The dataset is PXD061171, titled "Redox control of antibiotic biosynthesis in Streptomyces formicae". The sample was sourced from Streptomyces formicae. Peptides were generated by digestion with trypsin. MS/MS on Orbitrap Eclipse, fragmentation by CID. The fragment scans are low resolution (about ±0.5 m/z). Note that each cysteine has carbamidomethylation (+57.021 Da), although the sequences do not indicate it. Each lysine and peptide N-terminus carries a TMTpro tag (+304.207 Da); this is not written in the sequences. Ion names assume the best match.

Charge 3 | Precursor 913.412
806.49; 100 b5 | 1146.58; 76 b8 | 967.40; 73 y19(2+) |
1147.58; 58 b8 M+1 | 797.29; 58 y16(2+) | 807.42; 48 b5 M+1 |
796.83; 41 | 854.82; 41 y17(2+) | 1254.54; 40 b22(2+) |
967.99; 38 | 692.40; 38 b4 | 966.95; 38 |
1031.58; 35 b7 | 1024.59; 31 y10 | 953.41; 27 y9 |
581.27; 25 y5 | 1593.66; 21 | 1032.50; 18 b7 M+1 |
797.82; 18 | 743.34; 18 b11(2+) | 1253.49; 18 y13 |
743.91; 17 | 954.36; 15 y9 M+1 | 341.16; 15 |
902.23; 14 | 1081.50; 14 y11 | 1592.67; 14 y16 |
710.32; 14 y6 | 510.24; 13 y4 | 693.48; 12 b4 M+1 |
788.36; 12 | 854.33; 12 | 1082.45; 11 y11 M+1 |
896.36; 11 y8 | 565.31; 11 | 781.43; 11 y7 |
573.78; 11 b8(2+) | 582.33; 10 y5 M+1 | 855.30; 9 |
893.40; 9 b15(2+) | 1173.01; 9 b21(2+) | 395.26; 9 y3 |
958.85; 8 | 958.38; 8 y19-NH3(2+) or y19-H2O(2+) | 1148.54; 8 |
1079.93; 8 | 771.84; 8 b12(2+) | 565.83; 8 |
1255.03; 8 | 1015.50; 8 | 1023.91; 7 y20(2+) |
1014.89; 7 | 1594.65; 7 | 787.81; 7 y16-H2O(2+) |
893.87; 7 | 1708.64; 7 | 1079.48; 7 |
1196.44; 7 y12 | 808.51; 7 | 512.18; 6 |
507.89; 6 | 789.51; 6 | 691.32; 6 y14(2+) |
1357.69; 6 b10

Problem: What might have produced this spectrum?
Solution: GTTQNPQDPNQGDGAGDAEADYGR
Posterior probability: 99%
Close rivals: none

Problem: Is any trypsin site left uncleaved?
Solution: Zero.